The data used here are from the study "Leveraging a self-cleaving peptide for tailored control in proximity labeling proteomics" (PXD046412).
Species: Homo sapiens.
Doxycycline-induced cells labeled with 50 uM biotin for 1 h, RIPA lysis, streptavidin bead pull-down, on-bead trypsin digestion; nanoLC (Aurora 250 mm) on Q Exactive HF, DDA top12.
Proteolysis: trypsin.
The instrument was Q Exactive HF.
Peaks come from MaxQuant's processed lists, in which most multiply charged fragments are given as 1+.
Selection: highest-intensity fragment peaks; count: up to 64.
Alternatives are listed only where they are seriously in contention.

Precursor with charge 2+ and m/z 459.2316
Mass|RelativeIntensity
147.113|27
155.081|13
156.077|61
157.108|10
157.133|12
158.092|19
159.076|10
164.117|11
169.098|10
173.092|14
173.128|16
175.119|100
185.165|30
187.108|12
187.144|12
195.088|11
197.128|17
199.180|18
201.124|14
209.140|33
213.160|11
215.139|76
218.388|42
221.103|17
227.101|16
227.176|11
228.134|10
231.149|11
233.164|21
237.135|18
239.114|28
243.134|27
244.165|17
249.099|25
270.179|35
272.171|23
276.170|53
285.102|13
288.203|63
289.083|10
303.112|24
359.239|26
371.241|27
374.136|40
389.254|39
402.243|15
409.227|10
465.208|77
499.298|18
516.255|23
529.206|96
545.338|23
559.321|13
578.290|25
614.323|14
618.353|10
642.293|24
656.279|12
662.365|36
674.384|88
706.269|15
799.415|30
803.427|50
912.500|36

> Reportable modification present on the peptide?
Yes, report oxidation on M6.

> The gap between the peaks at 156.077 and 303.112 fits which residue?
The gap is 147.035, which matches methionine (M) with oxidation, residue mass 147.035.

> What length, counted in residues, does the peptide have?
7 residues.

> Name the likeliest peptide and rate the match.
- FKIPEM[Oxidation]H (95%)

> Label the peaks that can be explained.
mz,ion
156.077,y1
239.114,y2-CH4SO
276.170,b2
285.102,y2-H2O
303.112,y2
371.241,b3-H2O
389.254,b3
465.208,y4-CH4SO
529.206,y4
578.290,y5-CH4SO
642.293,y5